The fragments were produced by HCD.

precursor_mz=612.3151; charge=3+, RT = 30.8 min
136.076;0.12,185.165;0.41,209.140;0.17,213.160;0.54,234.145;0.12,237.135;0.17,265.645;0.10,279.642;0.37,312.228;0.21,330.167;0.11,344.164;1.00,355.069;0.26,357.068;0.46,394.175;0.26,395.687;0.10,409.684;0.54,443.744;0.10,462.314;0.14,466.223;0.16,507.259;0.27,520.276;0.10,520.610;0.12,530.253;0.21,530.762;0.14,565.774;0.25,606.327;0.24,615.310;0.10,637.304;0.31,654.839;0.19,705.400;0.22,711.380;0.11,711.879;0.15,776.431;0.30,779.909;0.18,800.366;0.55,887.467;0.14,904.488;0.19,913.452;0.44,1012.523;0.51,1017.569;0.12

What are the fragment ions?
| m/z | ion |
|---|---|
| 234.145 | y2 +SK |
| 394.175 | y3 +C[Carbamidomethyl] |
| 507.259 | y4 +L |
| 606.327 | y5 +V |
| 705.400 | y6 +V |
| 776.431 | y7 +A |
| 904.488 | y8 +Q |
| 1017.569 | y9 +L |
| 237.135 | b2 +HV |
| 279.642 | b5++ +SPH |
| 344.164 | b6++ +E |
| 409.684 | b7++ +M |
| 466.223 | b8++ +L |
| 530.253 | b9++ +Q |
| 565.774 | b10++ +A |
| 615.310 | b11++ +V |
| 887.467 | y8-NH3 |
| 443.744 | y8-H2O++ |
| 209.140 | a2 |
| 185.165 | int(VL-CO) |
| 213.160 | int(VL) |
| 312.228 | int(VVL) |

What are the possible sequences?
HVSPHEMLQAVVLC[Carbamidomethyl]SK
Assignment confidence: 99%